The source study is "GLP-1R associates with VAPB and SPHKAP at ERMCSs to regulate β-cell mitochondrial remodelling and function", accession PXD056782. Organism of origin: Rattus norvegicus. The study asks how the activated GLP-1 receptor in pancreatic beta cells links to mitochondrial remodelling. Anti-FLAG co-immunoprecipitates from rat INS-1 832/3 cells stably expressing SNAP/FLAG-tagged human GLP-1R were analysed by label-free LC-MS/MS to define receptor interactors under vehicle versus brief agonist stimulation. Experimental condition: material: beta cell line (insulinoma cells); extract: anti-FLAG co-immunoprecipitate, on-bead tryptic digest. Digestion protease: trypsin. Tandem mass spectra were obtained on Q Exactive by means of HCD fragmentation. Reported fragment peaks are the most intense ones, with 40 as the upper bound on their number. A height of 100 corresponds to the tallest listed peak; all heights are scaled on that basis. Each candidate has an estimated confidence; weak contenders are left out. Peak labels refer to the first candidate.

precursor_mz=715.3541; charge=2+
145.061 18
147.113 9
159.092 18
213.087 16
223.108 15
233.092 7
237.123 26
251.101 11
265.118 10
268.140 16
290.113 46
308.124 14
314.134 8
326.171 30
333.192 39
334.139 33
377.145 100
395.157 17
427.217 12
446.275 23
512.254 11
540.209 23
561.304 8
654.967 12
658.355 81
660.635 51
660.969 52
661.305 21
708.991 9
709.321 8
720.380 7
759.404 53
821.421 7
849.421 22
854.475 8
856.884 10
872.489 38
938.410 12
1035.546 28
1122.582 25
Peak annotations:
b1	145.061
y1	147.113
immonium W	159.092
internal PD	213.087
internal YS-CO	223.108
internal YS-H2O	233.092
internal YS	251.101
b2-H2O	290.113
b2	308.124
internal TPD	314.134
internal PDL	326.171
y2	333.192
b3-H2O	377.145
b3	395.157
internal LTPD	427.217
y3	446.275
internal PDLW	512.254
b4-H2O	540.209
y4	561.304
y5	658.355
y6	759.404
y7-H2O	854.475
y7	872.489
y8	1035.546
y9	1122.582
Ranked matches:
1) [Carbamyl]-TYSYLTPDLWK - 90%
Chemical formula: C68H96N14O20
Order not fixed by the main ion series: none